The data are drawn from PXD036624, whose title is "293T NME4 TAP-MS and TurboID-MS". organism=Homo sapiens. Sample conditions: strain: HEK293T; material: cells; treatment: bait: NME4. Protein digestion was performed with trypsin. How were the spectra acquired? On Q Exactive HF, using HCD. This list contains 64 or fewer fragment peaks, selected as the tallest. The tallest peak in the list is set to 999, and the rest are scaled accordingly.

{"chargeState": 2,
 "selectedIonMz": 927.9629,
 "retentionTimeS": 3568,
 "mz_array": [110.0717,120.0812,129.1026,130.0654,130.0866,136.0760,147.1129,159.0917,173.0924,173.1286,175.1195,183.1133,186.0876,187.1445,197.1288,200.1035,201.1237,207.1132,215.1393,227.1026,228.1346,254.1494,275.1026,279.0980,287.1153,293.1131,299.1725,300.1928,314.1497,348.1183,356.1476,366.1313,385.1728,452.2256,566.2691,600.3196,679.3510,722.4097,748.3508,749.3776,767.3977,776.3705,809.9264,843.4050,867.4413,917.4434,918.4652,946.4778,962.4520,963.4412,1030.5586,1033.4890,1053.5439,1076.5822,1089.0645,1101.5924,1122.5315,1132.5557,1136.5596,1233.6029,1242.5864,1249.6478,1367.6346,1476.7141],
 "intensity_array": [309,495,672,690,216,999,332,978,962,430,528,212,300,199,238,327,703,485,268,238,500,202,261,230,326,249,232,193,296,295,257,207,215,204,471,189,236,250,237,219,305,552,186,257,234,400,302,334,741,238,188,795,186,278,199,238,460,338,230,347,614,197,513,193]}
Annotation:
- imm H, 110.0717
- a_2, 173.1286
- b_2-H2O, 183.1133
- b_2, 201.1237
- y_2, 287.1153
- b_3, 300.1928
- y_5, 600.3196
- y_11, 1242.5864
ID: SLVQANPEVAMDSIIHM
How sure: low, 55%
Neutral mass: 1853.911 Da